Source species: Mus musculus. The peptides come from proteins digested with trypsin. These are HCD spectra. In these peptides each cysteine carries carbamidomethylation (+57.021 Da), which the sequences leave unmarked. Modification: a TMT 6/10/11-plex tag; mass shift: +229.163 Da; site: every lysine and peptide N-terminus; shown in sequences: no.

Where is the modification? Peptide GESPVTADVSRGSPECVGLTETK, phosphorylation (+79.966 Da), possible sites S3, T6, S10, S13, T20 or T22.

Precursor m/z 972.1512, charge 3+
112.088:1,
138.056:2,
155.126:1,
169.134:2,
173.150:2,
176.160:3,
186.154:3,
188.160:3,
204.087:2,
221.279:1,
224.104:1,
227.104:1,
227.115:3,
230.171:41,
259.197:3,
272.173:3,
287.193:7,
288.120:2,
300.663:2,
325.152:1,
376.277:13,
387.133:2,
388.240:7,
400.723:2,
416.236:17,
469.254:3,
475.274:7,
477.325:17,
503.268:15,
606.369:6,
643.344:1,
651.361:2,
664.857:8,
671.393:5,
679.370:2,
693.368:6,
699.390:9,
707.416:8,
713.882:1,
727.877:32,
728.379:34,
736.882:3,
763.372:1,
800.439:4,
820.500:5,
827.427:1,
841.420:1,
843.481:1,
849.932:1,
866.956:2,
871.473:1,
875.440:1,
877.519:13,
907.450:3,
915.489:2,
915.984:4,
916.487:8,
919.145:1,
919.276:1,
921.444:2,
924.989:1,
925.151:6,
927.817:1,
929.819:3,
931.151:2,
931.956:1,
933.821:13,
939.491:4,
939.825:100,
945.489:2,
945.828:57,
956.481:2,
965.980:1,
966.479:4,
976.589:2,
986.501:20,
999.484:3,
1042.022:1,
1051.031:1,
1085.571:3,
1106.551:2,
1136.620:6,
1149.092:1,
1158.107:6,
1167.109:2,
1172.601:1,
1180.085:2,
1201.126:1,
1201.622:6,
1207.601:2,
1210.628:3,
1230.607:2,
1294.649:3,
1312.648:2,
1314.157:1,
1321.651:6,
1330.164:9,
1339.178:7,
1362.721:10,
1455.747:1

The fragment evidence, b11++ at 664.857, b12++ at 693.368 and b10 at 1172.601, agrees with S13 but not with S10. Supporting ion data: b11++ at 664.857, b12++ at 693.368 and b8 at 986.501. Fit: S13, not T6. Fits S13, not T20: y4 at 707.416, y6 at 877.519 and y10 at 1362.721. The residue carrying it is S13: GESPVTADVSRGS(ph)PECVGLTETK.

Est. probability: 99%
Fragment matches: 112.088 = R-NH3 immonium, 230.171 = whole tag, 259.197 = a1, 287.193 = b1, 288.120 = internal TAD, 376.277 = y1, 387.133 = internal PEC, 388.240 = a2, 416.236 = b2, 475.274 = a3, 477.325 = y2, 503.268 = b3, 606.369 = y3, 664.857 = b11++, 671.393 = a5, 693.368 = b12++, 699.390 = b5, 707.416 = y4, 727.877 = b13-H3PO4++, 728.379 = b13-H3PO4++ iso1, 800.439 = b6, 820.500 = y5, 843.481 = a7, 871.473 = b7, 877.519 = y6, 915.984 = y15-H3PO4++, 916.487 = y15-H3PO4++ iso1, 939.491 = parent-H3PO4+++, 966.479 = parent-NH3+++, 976.589 = y7, 986.501 = b8, 1085.571 = b9, 1136.620 = y8, 1172.601 = b10, 1201.126 = y21-H3PO4++, 1362.721 = y10